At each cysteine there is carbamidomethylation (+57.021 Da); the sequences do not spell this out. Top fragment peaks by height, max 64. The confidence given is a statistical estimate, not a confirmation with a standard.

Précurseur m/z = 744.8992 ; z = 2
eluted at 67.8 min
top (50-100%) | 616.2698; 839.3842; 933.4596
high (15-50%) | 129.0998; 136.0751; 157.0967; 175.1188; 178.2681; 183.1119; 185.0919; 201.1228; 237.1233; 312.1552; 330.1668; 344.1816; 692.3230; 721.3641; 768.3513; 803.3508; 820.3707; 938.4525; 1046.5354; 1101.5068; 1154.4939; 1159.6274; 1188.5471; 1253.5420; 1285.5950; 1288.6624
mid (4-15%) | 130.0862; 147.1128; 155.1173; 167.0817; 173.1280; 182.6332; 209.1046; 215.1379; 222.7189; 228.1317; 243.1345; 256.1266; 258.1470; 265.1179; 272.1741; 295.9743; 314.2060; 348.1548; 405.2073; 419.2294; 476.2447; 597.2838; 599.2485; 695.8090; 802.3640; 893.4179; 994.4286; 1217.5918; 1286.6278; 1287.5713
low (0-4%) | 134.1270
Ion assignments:
y1 +R	175.1188
y4 +ETA	476.2447
y6 +TD	692.3230
y7 +Q	820.3707
y8 +I	933.4596
y9 +I	1046.5354
y10 +L	1159.6274
y11 +E	1288.6624
b2 +VT	201.1228
b3 +E	330.1668
y7-H2O	802.3640
y7-NH3	803.3508
b2-H2O	183.1119
b3-H2O	312.1552
a2	173.1280
int TEL	344.1816
What it could be: {"VTELIIQTDETAR": 0.99}
Elemental formula: C63H109N17O24; Theoretical neutral mass: 1487.7831 Da; Error: +0.5 ppm; Explained intensity: 35%; Bonds covered: 8 of 12; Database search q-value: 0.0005

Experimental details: Sample details: organism: Cuerna striata; material: spermatostyles (pooled from several males); extract: SDS-PAGE gel slice, in-gel tryptic digest; fraction: gel slice 3. Proteolytic enzyme: trypsin. Instrument of acquisition: Orbitrap Fusion Lumos.